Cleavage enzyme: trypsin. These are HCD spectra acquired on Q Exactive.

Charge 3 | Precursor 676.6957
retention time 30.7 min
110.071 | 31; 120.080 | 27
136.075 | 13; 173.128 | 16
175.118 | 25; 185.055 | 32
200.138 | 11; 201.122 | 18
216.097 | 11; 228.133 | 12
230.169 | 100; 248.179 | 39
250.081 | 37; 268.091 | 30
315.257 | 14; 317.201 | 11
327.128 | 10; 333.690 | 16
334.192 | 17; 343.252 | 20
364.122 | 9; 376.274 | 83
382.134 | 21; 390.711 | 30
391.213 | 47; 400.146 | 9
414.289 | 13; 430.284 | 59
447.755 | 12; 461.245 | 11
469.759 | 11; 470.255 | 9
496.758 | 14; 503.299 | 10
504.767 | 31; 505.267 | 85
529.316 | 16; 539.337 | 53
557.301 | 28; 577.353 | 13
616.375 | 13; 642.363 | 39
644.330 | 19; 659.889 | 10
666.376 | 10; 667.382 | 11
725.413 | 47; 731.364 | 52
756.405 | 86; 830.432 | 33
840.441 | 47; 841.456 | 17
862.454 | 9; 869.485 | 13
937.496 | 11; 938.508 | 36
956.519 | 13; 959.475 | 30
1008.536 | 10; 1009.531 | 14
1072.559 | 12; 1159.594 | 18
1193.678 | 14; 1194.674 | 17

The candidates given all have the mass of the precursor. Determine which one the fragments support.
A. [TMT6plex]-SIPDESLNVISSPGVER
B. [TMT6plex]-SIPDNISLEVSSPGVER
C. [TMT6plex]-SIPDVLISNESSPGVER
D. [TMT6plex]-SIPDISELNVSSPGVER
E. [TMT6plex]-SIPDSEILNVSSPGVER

Answer: B ([TMT6plex]-SIPDNISLEVSSPGVER). Matching the b and y ions to the spectrum gives 7 for A, 14 for B, 7 for C, 8 for D and 8 for E.

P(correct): 0.99
Ion assignments:
| m/z | ion |
|---|---|
| 230.169 | whole tag |
| 756.405 | b5 |
| 430.284 | b2 |
| 731.364 | y7 |
| 642.363 | b4 |
| 938.508 | b7-H2O |
| 830.432 | y8 |
| 959.475 | y9 |
| 557.301 | y5 |
| 175.118 | y1 |
| 644.330 | y6 |
| 1159.594 | y11 |
| 869.485 | b6 |
| 956.519 | b7 |
| 1072.559 | y10 |
| 317.201 | b1 |
| 327.128 | internal PDN |